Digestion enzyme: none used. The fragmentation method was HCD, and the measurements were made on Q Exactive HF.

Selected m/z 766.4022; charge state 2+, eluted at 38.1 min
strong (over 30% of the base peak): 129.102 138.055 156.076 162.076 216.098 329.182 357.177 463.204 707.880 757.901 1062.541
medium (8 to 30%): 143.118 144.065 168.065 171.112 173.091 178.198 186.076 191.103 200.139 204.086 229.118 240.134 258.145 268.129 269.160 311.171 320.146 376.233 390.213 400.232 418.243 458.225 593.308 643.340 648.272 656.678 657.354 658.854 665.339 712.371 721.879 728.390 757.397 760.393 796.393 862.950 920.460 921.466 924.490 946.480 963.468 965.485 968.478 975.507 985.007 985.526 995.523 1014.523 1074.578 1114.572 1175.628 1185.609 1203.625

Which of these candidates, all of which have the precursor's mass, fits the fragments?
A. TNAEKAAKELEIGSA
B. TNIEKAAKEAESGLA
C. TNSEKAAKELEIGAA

B
The b and y ions that match come to 5 for A, 14 for B and 3 for C.

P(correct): 0.99
Peaks accounted for: b2 216.10; int SGL-H2O 240.13; int SGL 258.15; b3-H2O 311.17; b3 329.18; int NIE 357.18; b4 458.23; b11 2+ 593.31; b6 657.35; y13 2+ 658.85; b13 2+ 665.34; b14 2+ 721.88; b7 728.39; p-H2O 2+ 757.40; p-H2O 2+ M+1 757.90; y10 946.48; b9 985.53; y11 1074.58; b11 1185.61; y12 1203.63